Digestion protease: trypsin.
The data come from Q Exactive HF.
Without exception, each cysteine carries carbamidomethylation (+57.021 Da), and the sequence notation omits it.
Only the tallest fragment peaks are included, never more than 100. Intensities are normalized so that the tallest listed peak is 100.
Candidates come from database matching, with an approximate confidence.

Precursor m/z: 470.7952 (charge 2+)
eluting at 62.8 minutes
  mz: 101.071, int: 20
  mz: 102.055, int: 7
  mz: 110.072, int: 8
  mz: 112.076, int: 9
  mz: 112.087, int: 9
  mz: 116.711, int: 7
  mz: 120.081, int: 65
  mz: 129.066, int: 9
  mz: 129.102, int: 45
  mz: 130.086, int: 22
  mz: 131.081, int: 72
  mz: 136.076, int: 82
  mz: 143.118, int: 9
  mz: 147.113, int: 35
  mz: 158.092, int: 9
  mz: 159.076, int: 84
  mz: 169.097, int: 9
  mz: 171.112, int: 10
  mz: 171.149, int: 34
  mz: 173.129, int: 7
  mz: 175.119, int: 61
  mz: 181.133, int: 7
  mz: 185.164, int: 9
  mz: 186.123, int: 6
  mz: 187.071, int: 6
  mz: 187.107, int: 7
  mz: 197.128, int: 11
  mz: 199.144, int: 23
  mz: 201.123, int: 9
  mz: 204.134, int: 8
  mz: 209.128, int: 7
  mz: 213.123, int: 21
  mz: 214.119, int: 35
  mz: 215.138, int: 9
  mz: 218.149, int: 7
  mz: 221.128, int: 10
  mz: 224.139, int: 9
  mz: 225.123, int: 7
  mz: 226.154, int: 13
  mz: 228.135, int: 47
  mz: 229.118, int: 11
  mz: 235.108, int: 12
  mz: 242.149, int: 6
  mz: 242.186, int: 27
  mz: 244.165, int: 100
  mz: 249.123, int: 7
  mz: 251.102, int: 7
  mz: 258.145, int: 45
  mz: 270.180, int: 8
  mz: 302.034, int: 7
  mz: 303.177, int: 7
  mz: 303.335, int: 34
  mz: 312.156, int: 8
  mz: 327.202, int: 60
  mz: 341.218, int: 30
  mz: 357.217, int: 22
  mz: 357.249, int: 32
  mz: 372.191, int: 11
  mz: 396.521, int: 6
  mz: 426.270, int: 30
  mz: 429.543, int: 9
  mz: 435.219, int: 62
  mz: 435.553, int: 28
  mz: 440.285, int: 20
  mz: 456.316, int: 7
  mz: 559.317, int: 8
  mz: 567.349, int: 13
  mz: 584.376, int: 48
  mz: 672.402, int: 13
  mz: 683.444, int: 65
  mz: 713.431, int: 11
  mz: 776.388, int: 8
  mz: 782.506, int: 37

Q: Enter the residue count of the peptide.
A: 9 residues in total.

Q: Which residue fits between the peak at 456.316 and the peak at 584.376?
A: The observed gap, 128.060, agrees with the residue mass of glutamine (Q), 128.059.

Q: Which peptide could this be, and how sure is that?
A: SAVVQVLPK - 99%

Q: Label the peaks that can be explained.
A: y2 244.165; b2 159.076; a2 131.081; y6 683.444; VVQ internal 327.202; y5 584.376; b3 258.145; y1-H2O 129.102; y7 782.506; y1 147.113; y3 357.249; QVL internal 341.218; VVQV internal 426.270; y1-NH3 130.086; imm Q 101.071; VQVL internal 440.285; y5-NH3 567.349; y2-H2O 226.154; AVV internal 270.180; y4 456.316